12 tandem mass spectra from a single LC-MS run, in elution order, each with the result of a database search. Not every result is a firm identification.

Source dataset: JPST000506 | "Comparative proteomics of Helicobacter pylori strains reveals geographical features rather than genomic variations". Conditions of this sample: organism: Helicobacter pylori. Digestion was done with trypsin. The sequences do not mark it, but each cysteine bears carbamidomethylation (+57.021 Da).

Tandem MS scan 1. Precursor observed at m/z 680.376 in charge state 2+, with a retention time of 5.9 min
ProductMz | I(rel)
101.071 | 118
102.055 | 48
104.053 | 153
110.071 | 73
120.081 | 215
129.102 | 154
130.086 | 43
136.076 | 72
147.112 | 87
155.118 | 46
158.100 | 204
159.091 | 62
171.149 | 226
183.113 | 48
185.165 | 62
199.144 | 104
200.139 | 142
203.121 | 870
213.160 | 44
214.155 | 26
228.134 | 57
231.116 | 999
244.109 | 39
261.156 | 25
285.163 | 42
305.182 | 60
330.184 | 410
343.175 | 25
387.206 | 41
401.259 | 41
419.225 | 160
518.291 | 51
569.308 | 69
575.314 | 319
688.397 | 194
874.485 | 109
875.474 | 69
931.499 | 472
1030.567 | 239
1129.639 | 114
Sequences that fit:
1) MVVVGWLGVNSAK (very high)
Cleavages seen: 10 of 12
Assigned peaks:
  147.112 y1
  305.182 y3
  419.225 y4
  518.291 y5
  575.314 y6
  688.397 y7
  874.485 y8
  931.499 y9
  1030.567 y10
  1129.639 y11
  231.116 b2
  330.184 b3
  129.102 y1-H2O
  130.086 y1-NH3
  200.139 y2-H2O
  203.121 a2
  171.149 int. VV-CO
  199.144 int. VV
  244.109 int. GW
  343.175 int. VGW
  104.053 imm. M
  159.091 imm. W

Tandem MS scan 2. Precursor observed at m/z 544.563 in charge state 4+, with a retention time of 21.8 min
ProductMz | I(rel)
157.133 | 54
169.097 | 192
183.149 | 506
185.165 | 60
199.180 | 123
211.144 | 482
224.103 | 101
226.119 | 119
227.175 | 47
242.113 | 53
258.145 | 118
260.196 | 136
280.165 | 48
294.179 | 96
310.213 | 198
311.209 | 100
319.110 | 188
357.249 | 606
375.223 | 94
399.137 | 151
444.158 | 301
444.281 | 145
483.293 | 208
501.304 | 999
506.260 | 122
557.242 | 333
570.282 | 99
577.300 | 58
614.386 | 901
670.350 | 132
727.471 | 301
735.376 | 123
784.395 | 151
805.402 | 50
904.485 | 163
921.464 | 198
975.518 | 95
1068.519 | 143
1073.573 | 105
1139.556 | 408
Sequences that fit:
1) ILGREDNHFAPLVIVGSPLK (high)
Cleavages seen: 5 of 19
Assigned peaks:
  260.196 y2
  357.249 y3
  444.281 y4
  501.304 y5
  227.175 b2
  483.293 y5-H2O
  199.180 a2
  224.103 int. GSP-H2O
  242.113 int. GSP
  310.213 int. PLV

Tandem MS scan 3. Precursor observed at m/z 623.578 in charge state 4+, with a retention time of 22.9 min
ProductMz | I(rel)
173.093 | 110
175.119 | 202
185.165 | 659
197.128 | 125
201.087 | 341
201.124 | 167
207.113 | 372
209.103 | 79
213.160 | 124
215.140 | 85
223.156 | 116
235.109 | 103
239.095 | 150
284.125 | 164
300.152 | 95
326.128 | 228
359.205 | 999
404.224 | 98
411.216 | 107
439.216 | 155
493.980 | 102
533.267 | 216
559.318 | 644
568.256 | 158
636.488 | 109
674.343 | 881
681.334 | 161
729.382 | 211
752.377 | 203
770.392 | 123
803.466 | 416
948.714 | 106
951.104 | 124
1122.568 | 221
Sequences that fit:
1) MGHIELATPVAHIWYVNSLPSR (high)
Cleavages seen: 8 of 21
Assigned peaks:
  175.119 y1
  359.205 y3
  559.318 y5
  326.128 b3
  439.216 b4
  568.256 b5
  681.334 b6
  752.377 b7
  411.216 a4

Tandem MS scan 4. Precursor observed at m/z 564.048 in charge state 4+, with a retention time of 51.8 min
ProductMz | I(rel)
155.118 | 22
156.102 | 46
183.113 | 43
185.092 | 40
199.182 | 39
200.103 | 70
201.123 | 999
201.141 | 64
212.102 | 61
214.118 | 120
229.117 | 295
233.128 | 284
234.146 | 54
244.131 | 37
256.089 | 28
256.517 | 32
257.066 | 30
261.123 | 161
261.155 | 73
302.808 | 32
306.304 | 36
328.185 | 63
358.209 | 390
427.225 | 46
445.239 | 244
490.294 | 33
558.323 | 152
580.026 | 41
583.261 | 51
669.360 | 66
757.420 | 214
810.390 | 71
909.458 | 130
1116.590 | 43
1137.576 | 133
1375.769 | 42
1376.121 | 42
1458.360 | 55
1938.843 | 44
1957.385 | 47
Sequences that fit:
1) DIVNIMASHGVPYVAQLSPNK (high)
Cleavages seen: 8 of 20
Assigned peaks:
  261.155 y2
  358.209 y3
  445.239 y4
  558.323 y5
  757.420 y7
  1116.590 y10
  229.117 b2
  328.185 b3
  1137.576 b11
  244.131 y2-NH3
  427.225 y4-H2O
  214.118 y4-H2O²⁺
  669.360 y6-NH3
  201.123 a2
  185.092 int. SP
  200.103 int. AQ
  212.102 int. PN
  233.128 int. PY-CO
  261.123 int. PY

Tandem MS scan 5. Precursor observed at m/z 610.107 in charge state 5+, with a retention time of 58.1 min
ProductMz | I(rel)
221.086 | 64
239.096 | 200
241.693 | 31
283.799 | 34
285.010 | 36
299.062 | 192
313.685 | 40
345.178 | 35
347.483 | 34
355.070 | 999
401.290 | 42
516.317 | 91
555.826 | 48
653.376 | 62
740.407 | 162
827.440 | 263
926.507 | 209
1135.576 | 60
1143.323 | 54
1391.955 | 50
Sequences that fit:
1) QILVHADEFVHAGEAMTDGVVSSHDILR (low)
Assigned peaks:
  401.290 y3
  516.317 y4
  653.376 y5
  740.407 y6
  827.440 y7
  926.507 y8
  1135.576 b10-NH3

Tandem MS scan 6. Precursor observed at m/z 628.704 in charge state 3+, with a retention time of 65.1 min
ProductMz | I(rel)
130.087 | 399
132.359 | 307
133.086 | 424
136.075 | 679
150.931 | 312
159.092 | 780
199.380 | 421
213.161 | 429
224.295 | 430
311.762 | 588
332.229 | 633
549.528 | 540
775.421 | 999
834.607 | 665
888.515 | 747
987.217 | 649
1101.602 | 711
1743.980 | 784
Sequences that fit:
1) KAGILVWDLITEVNGKK (low)
Assigned peaks:
  332.229 y3
  775.421 y7
  888.515 y8
  130.087 y1-NH3
  159.092 imm. W

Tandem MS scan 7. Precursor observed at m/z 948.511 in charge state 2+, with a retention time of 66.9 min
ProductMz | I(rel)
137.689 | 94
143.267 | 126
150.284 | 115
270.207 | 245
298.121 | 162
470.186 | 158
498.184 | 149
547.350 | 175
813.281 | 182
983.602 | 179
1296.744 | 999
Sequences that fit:
1) EWGNIPIIAAGGIWDRK (low)
Assigned peaks:
  1296.744 y12
  298.121 b2-H2O

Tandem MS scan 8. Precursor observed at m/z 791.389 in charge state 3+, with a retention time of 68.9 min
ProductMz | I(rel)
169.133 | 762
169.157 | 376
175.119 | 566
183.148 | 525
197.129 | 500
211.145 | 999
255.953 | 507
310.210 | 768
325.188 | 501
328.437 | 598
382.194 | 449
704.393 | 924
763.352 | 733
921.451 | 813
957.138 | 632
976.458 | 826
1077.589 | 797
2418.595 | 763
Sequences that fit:
1) LPVIWLHMAECTGCSESLLR (high)
Cleavages seen: 5 of 19
Assigned peaks:
  175.119 y1
  704.393 y6
  921.451 y8
  211.145 b2
  310.210 b3
  183.148 a2

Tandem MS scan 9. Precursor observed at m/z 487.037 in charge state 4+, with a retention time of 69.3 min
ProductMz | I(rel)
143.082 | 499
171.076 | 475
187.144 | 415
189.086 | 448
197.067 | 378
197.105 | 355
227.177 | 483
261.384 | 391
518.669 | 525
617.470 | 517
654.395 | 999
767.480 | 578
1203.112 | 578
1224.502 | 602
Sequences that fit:
1) STLLNTLLNAHLALVSHK (low)
Assigned peaks:
  654.395 y6
  767.480 y7
  189.086 b2
  171.076 b2-H2O

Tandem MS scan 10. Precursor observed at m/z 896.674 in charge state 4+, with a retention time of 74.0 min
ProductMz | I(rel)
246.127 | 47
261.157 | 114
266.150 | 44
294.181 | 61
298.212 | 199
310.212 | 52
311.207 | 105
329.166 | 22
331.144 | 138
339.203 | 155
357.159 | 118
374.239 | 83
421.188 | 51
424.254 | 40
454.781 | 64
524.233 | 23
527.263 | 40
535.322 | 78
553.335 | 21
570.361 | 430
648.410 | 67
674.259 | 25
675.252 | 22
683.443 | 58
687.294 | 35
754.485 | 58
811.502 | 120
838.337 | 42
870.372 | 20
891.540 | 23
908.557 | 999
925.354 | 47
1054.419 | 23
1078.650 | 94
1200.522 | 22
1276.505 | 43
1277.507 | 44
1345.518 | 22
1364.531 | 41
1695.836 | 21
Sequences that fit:
1) IFCSCSTSFGESPNSNTCPVCLGLPGALPVLNK (high)
Cleavages seen: 10 of 32
Assigned peaks:
  374.239 y3
  570.361 y5
  683.443 y6
  754.485 y7
  811.502 y8
  908.557 y9
  454.781 y9²⁺
  1078.650 y11
  261.157 b2
  421.188 b3
  1276.505 b11
  553.335 y5-NH3
  891.540 y9-NH3
  925.354 b8-H2O
  1345.518 b12-H2O
  310.212 int. LPV
  331.144 int. CLG
  339.203 int. LPGA
  357.159 int. CPV
  424.254 int. PVLN
  527.263 int. PVCLG
  535.322 int. PGALPV
  674.259 int. PNSNTC
  1277.507 b11 isotope

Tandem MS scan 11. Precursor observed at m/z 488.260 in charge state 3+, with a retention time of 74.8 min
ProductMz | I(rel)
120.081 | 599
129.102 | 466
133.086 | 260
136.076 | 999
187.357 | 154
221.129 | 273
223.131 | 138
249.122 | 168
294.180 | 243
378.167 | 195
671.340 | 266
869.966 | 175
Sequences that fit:
1) TFLAYPVYDVFK (high)
Cleavages seen: 3 of 11
Assigned peaks:
  294.180 y2
  671.340 y5
  249.122 b2
  129.102 y1-H2O
  221.129 a2
  378.167 int. VYD
  120.081 imm. F
  136.076 imm. Y

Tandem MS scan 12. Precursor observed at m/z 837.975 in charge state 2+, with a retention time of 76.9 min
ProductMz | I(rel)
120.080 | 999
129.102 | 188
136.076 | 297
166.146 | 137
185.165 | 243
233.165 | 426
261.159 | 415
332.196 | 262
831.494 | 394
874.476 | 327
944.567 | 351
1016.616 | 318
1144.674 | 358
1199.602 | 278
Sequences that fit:
1) IFAQAEAISIVSNAIK (low)
2) IFAQAEAISLVSNAIK (very low)
I/L variants: identical fragment masses.
Assigned peaks for the first candidate:
  831.494 y8
  944.567 y9
  1144.674 y11
  261.159 b2
  332.196 b3
  129.102 y1-H2O
  233.165 a2
  120.080 imm. F